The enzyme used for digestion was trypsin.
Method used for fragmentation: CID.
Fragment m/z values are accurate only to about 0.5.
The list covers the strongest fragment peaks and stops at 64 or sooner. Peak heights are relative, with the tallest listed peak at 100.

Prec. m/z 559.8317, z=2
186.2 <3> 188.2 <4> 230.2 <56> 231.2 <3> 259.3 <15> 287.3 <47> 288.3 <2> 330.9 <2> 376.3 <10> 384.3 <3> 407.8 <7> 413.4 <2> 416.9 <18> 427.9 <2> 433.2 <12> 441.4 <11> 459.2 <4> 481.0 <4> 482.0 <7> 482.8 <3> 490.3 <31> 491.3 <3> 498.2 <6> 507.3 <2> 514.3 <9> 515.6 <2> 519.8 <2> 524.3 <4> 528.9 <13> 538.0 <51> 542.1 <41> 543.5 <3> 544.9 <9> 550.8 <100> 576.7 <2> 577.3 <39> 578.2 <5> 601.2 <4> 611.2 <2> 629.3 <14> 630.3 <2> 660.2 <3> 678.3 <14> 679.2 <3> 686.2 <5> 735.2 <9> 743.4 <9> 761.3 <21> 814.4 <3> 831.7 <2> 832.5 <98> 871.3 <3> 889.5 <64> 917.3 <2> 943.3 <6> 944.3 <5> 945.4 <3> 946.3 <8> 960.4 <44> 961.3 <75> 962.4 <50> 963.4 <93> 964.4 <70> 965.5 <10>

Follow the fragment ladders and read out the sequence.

Precursor record: m/z 559.8317 | charge 2+ | neutral mass 1117.649 Da.

y series | from C-terminus | start H2O + H+ (19.018):
y1 376.3: +357.3 = K(+229.16)
y2 433.2: +56.9 = G
y3 490.3: +57.1 = G
y4 577.3: +87.0 = S
y5 678.3: +101.0 = T
y6 735.2: +56.9 = G
y7 832.5: +97.3 = P
How far from the last y ion to MH+? 286.2 = G with the terminal +229.16

The b-ion series, read from the N-terminus, with a start of 1.007 (one proton):
b1 287.3: +286.3 = G with the terminal +229.16
b2 384.3: +97.0 = P
b3 441.4: +57.1 = G
b4 542.1: +100.7 = T
b5 629.3: +87.2 = S
b6 686.2: +56.9 = G
b7 743.4: +57.2 = G
Last b ion to whole peptide (MH+, less water): 357.2 = K(+229.16)

[TMT6plex]-GPGTSGGK[TMT6plex] is the matched peptide, and its calculated mass is 1117.650 Da.

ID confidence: very strong, 99%
Annotation: 376.3 is y1+; 433.2 is y2+; 490.3 is y3+; 577.3 is y4+; 678.3 is y5+; 735.2 is y6+; 832.5 is y7+; 416.9 is y7++; 287.3 is b1+; 384.3 is b2+; 441.4 is b3+; 542.1 is b4+; 629.3 is b5+; 686.2 is b6+; 743.4 is b7+; 660.2 is y5-H2O+; 814.4 is y7-H2O+; 524.3 is b4-H2O+; 611.2 is b5-H2O+; 259.3 is a1+; 413.4 is a3+; 514.3 is a4+; 550.8 is precursor-H2O++; 491.3 is y3+ iso1; 578.2 is y4+ iso1; 630.3 is b5+ iso1; 679.2 is y5+ iso1